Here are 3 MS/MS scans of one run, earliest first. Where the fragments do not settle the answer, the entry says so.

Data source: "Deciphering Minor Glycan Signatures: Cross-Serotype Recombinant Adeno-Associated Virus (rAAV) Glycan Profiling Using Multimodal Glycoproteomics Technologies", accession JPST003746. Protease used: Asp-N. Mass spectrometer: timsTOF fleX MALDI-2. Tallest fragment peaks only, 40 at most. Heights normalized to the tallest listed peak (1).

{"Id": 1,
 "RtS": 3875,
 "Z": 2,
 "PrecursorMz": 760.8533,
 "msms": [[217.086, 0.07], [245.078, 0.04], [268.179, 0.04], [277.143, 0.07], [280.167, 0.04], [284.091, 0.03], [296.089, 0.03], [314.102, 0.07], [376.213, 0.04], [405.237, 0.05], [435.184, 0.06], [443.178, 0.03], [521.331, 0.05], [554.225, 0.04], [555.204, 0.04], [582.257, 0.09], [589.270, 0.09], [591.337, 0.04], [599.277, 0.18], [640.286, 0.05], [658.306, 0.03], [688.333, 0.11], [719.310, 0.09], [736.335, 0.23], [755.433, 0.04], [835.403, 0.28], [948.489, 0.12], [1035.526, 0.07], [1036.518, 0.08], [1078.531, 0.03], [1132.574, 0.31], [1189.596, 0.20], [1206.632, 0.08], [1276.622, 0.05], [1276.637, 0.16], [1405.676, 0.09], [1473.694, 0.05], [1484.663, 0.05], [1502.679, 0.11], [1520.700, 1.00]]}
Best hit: DESGPSIVHRKC[+45.9877]F
Certainty: 90%
Fragment ions:
217.086  a2
245.078  b2
314.102  b3-18
443.178  y3
521.331  internal VHRK
555.204  b6-18
582.257  y4-17
599.277  y4
719.310  y5-17
736.335  y5
835.403  y6
948.489  y7
1035.526  y8
1078.531  b10
1132.574  y9
1189.596  y10
1206.632  b11
1276.622  y11
1405.676  y12
1520.700  prec

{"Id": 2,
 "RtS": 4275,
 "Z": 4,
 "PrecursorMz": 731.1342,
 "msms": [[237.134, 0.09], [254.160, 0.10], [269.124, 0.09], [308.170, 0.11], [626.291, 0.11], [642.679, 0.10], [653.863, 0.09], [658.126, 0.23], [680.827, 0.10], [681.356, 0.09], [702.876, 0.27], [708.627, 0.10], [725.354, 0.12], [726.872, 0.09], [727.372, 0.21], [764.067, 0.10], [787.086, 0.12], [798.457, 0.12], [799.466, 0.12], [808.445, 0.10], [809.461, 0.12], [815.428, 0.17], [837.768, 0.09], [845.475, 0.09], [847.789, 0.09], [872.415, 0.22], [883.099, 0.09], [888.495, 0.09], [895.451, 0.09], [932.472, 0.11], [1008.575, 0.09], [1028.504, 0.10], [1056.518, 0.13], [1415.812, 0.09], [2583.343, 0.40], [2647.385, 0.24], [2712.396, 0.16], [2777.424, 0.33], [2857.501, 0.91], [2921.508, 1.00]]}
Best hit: DDAPRAVFPSIVGRPRHQGVM(ox)VGMGQK
Certainty: 35%
Other possibilities: DDAPRAVFPSIVGRPRHQGVMVGM(ox)GQK (prob. 25%)
The peaks do not settle the modification site.
Fragment ions (first sequence):
269.124  b5-18^2
626.291  b6
725.354  b7
726.872  prec-17^4
872.415  b8
883.099  b25^3
1056.518  b10
2583.343  b25-64
2647.385  b25
2921.508  prec

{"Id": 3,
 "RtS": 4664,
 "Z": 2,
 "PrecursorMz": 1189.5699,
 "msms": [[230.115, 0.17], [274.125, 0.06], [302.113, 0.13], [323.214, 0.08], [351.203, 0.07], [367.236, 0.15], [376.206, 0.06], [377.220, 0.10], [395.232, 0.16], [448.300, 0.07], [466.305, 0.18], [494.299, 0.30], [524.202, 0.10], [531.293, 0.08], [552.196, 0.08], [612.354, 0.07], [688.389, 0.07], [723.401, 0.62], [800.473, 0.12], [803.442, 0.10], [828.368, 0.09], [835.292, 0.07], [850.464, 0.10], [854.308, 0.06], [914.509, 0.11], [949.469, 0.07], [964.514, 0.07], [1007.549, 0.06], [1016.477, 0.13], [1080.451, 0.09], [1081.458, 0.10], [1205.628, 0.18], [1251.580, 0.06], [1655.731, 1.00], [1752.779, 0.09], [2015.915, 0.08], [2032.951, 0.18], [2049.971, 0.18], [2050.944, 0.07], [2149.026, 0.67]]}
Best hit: DWC[+45.9877]PTGFKVGINYQPPTVVPGG
Certainty: 90%
Fragment ions:
230.115  y3
302.113  b2
494.299  internal PPTVV
531.293  internal PTGFK
723.401  y8
828.368  b14^2
835.292  b7-18
964.514  y19^2
1016.477  b18-18^2
1080.451  b9
1081.458  b9 13C
1655.731  b14
1752.779  b15
2049.971  b18
2149.026  b19